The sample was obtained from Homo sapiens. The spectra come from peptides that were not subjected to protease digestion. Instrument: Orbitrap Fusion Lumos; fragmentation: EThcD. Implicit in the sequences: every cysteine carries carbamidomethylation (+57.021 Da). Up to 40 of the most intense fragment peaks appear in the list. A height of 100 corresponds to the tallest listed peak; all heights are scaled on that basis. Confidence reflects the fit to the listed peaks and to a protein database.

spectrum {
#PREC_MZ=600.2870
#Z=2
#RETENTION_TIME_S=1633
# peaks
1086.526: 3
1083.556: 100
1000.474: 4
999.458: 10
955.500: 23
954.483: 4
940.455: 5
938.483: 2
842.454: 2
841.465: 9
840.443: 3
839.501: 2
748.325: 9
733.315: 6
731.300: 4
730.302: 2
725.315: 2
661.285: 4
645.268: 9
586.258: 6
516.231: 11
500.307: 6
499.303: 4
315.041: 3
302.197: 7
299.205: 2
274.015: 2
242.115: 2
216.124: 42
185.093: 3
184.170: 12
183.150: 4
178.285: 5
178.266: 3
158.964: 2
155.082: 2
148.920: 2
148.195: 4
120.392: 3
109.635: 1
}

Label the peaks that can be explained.
y5+ 661.29 | y6+ 748.33 | y10+ 1086.53 | z4+ 516.23 | z5+ 645.27 | z9+ 999.46 | b2+ 185.09 | b3+ 242.12 | b9+ 938.48 | c8+ 841.47 | c9+ 955.50 | c10+ 1083.56 | y6-H2O+ 730.30 | y6-NH3+ 731.30 | y8-H2O+ 940.46 | z6+H+ 733.32 | z9+H+ 1000.47 | c8-H+ 840.44 | internal GP 155.08

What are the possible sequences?
(ac)-AAGPISERNQD
Certainty: confident, 99%
Alternative assignments: -